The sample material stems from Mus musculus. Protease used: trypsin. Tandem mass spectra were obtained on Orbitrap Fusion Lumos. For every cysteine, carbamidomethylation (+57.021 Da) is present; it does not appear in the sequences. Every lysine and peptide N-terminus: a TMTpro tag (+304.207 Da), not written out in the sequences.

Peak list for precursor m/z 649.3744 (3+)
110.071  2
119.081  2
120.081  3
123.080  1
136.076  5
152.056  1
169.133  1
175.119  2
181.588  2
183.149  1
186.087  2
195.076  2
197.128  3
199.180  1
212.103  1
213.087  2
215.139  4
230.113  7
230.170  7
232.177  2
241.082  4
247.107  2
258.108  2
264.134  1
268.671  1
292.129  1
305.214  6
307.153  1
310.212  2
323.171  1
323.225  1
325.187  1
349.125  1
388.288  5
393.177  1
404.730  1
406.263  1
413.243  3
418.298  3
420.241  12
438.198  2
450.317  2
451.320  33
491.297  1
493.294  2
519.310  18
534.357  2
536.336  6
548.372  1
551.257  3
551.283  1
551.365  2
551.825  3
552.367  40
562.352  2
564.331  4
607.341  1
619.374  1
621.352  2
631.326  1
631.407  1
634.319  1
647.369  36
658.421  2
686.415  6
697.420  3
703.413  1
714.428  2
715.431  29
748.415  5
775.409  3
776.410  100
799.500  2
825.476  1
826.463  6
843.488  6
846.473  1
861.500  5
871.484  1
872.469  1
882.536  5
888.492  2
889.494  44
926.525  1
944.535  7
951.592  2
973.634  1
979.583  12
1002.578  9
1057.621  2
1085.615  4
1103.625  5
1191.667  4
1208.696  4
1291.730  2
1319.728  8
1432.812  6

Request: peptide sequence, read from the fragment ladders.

Since the precursor at m/z 649.3744 has charge 3+, its neutral mass is 1945.101 Da.

In the y series, reading runs from the C-terminus and begins at water plus a proton (19.018):
y1 451.320: +432.302 = K(+304.21)
y2 552.367: +101.047 = T
y3 715.431: +163.064 = Y
y4 843.488: +128.057 = Q
y5 944.535: +101.047 = T
y6 1057.621: +113.086 = L/I
Beyond the last y ion, up to the whole peptide (MH+): 888.49 = residues left unassigned

b-ion series, N-terminus onward, starting at 1.007 (a proton):
b1 420.241: +419.234 = D with the terminal +304.21
b2 519.310: +99.069 = V
b3 647.369: +128.059 = Q
b4 776.410: +129.041 = E
b5 889.494: +113.084 = L/I
b6 1002.578: +113.084 = L/I
b7 1103.625: +101.047 = T

Match: DVQELLTQYTK, calculated mass 1945.102 Da. The mass differences alone cannot distinguish L from I.

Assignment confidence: 0.99
Peak annotations: 136.076 is immonium Y, 197.128 is int. LT-H2O, 212.103 is int. TQ-H2O, 215.139 is int. LT, 230.113 is int. TQ, 258.108 is int. QE, 264.134 is int. QY-CO, 292.129 is int. QY, 305.214 is intact tag, 393.177 is int. TQY, 413.243 is y4-H2O++, 420.241 is b1, 451.320 is y1, 519.310 is b2, 534.357 is y2-H2O, 552.367 is y2, 619.374 is a3, 647.369 is b3, 697.420 is y3-H2O, 715.431 is y3, 748.415 is a4, 776.410 is b4, 825.476 is y4-H2O, 826.463 is y4-NH3, 843.488 is y4, 861.500 is a5, 871.484 is b5-H2O, 872.469 is b5-NH3, 889.494 is b5, 926.525 is y5-H2O, 944.535 is y5, 1002.578 is b6, 1057.621 is y6, 1085.615 is b7-H2O, 1103.625 is b7